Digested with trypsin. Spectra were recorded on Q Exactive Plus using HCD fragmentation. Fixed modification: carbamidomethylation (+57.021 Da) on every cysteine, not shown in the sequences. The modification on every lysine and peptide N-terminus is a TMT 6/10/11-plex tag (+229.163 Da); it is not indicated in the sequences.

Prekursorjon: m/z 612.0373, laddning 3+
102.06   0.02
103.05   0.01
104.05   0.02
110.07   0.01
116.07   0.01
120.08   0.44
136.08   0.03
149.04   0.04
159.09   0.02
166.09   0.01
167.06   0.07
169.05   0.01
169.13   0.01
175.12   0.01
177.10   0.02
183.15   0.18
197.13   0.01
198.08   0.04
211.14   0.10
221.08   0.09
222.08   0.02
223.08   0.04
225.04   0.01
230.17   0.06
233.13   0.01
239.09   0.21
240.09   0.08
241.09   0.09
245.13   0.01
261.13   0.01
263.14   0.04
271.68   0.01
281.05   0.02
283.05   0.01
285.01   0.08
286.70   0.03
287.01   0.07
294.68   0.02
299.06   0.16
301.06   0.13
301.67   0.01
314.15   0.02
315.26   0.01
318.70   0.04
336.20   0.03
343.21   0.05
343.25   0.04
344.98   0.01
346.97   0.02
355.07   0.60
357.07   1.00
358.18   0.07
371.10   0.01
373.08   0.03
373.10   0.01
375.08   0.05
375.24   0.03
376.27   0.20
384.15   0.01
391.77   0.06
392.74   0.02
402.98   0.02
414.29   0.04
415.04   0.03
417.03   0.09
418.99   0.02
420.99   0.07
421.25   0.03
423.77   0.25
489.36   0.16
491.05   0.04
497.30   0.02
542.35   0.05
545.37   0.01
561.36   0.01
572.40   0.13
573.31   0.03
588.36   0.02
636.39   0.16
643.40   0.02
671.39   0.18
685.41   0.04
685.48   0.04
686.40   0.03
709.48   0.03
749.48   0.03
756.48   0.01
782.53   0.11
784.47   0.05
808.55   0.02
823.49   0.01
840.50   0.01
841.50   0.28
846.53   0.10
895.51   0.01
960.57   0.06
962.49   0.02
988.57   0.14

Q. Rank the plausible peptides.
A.
1. LAQEIGFPIM[Oxidation]LK - very strong, 99%

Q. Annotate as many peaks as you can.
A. [(376.27, "y_1"), (489.36, "y_2"), (636.39, "y_3"), (318.70, "y_3++"), (749.48, "y_4"), (375.24, "y_4++"), (846.53, "y_5"), (423.77, "y_5++"), (497.30, "y_6++"), (343.25, "b_1"), (414.29, "b_2"), (542.35, "b_3"), (671.39, "b_4"), (784.47, "b_5"), (841.50, "b_6"), (988.57, "b_7"), (572.40, "y_3-CH4SO"), (286.70, "y_3-CH4SO++"), (685.48, "y_4-CH4SO"), (782.53, "y_5-CH4SO"), (391.77, "y_5-CH4SO++"), (823.49, "b_6-H2O"), (315.26, "a_1"), (643.40, "a_4"), (756.48, "a_5"), (960.57, "a_7"), (358.18, "internal PIM[Oxidation]"), (102.06, "Imm-E"), (104.05, "Imm-M"), (120.08, "Imm-F"), (230.17, "intact tag")]

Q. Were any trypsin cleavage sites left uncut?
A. No site was missed.

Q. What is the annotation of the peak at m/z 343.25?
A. The annotation at m/z 343.25 is b_1, which stands for the first residue (L), charge 1+.